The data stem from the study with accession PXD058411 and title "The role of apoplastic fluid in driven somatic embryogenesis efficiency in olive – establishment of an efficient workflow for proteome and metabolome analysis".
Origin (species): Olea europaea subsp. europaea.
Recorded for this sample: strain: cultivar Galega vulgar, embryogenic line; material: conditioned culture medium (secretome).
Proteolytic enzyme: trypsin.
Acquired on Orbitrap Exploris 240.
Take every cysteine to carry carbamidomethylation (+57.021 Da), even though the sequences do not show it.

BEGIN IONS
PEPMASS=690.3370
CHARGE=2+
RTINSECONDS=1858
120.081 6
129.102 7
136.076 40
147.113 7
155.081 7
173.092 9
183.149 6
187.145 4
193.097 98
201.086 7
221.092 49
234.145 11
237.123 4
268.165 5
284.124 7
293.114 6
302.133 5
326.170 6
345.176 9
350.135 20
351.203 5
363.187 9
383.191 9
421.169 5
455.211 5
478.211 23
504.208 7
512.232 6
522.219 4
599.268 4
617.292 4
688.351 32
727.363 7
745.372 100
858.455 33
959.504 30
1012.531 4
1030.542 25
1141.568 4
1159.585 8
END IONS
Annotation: 147.113 y1, 234.145 y2, 363.187 y3, 478.211 y4, 688.351 y6, 745.372 y7, 858.455 y8, 959.504 y9, 1030.542 y10, 1159.585 y11, 221.092 b2, 350.135 b3, 421.169 b4, 522.219 b5, 129.102 y1-H2O, 345.176 y3-H2O, 727.363 y7-H2O, 1012.531 y10-H2O, 1141.568 y11-H2O, 504.208 b5-H2O, 617.292 b6-H2O, 193.097 a2, 155.081 int GP, 173.092 int AT, 201.086 int EA, 268.165 int LGP, 284.124 int EAT-H2O, 293.114 int YE, 302.133 int EAT, 326.170 int PID, 383.191 int GPID, 455.211 int PIDE, 136.076 imm. Y
ID: GYEATLGPIDESK - 0.99
Molecular formula: C60H94N14O23 | Calculated mass: 1378.6616 Da | Share of listed intensity explained: 95% | Backbone bonds with an ion: 10 of 12 | Protein's organism: Olea europaea